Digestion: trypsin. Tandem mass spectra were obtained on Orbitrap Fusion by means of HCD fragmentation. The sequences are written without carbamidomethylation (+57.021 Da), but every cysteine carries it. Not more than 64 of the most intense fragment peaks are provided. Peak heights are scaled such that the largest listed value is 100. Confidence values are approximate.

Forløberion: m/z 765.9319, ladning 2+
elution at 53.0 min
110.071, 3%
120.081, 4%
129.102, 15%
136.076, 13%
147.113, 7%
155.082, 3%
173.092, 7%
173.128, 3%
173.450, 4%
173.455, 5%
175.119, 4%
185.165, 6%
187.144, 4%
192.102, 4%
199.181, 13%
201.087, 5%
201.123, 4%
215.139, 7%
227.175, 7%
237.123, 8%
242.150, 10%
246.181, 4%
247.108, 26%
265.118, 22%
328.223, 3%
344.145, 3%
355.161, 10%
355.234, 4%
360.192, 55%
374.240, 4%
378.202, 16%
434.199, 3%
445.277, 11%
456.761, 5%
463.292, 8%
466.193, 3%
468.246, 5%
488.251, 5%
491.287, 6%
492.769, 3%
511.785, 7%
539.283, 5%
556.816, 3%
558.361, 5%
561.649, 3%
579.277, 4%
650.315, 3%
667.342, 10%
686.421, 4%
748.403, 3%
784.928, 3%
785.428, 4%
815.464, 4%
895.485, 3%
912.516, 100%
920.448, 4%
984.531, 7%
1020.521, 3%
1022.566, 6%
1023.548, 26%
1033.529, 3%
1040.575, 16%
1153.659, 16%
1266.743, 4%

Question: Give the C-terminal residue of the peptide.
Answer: The residue is lysine (K).

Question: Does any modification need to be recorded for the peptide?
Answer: None.

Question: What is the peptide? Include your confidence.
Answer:
  YTIIQPEQIAQVK	secure, 99%

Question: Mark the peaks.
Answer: y1-H2O+ (129.102); Y immonium (136.076); y1+ (147.113); TI-CO internal (187.144); II-CO internal (199.181); TI internal (215.139); II internal (227.175); a2+ (237.123); IQ internal (242.150); y2+ (246.181); b2-H2O+ (247.108); b2+ (265.118); TII internal (328.223); QPE internal (355.161); IIQ internal (355.234); b3-H2O+ (360.192); y3+ (374.240); b3+ (378.202); y4+ (445.277); y8++ (456.761); a4+ (463.292); IQPE internal (468.246); b4+ (491.287); y9-H2O++ (511.785); PEQIA internal (539.283); y5+ (558.361); PEQIAQ internal (667.342); y6+ (686.421); y7+ (815.464); y8-NH3+ (895.485); y8+ (912.516); y9-H2O+ (1022.566); y9-NH3+ (1023.548); y9+ (1040.575); y10+ (1153.659); y11+ (1266.743)

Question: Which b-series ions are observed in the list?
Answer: b2, b3 and b4.